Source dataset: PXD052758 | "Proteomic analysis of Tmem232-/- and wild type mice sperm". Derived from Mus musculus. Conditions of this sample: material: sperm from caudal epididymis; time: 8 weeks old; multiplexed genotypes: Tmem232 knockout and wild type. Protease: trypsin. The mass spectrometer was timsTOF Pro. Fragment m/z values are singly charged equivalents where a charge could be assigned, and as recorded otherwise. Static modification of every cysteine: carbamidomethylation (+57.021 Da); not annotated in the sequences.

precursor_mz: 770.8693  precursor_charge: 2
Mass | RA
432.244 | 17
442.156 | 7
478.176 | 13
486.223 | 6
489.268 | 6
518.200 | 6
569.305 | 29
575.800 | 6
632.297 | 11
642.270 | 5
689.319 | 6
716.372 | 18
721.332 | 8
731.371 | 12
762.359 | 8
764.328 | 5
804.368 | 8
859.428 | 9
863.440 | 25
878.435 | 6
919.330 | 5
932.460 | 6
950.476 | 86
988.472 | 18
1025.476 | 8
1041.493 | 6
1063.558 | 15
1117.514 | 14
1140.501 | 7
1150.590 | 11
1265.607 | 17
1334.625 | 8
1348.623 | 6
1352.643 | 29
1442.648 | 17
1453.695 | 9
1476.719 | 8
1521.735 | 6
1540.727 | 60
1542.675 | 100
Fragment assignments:
* 432.244 = y4+
* 478.176 = b5+
* 569.305 = y5+
* 575.800 = y10++
* 716.372 = y6+
* 762.359 = prec-NH3++
* 863.440 = y7+
* 932.460 = y8-H2O+
* 950.476 = y8+
* 1063.558 = y9+
* 1150.590 = y10+
* 1265.607 = y11+
* 1334.625 = y12-H2O+
* 1352.643 = y12+
* 1453.695 = y13+
* 1540.727 = prec+
Match: STSDSISFFHGVEK - confident, 99%
Modifications: none
Chemical formula: C68H101N17O24
Error: +2.3 ppm
Matched intensity: 55%
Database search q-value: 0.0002
From protein: Tektin-5 (Tekt5, G5E8A8)
Order not shown by the fragments: G11-K14